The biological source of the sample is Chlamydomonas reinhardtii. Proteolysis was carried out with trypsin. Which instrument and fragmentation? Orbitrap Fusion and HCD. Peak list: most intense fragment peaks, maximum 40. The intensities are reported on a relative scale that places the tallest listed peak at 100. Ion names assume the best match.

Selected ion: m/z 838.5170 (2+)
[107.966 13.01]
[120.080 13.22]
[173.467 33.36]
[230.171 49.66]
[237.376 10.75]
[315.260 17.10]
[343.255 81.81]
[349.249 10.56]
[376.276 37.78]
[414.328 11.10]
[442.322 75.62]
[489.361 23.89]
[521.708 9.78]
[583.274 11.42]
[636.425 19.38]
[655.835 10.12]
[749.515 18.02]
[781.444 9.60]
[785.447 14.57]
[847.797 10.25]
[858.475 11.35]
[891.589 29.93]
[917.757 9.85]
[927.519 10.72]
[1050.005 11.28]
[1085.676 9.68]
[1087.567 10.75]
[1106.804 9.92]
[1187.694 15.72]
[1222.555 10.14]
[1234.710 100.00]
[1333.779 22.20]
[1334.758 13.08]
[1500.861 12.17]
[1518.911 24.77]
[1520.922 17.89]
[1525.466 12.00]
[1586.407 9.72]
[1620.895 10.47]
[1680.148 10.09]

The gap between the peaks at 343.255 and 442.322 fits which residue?
The peaks are 99.067 apart, matching valine (V) with residue mass 99.068.

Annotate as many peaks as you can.
mz,ion
376.276,y1 +K[+229.1629]
489.361,y2 +L
636.425,y3 +F
749.515,y4 +L
891.589,y6 +AA
1234.710,y9 +PMD
1333.779,y10 +V
343.255,b1 +[+229.1629]-I
442.322,b2 +V
785.447,b5 +PMD
927.519,b7 +AA
315.260,a1
414.328,a2
120.080,imm(F)
230.171,cleaved tag

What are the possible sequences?
[+229.1629]-IVPMDAALFLK[+229.1629] (prob. 99%)

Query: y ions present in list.
y1, y2, y3, y4, y6, y9 and y10.

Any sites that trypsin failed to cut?
There are none.

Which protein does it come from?
Small-subunit processome Utp12 domain-containing protein (CHLRE_12g538500v5, A0A2K3D5C1), residues 556 to 566.

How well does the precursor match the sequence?
With a calculated m/z of 838.5147, the error comes to +2.8 ppm.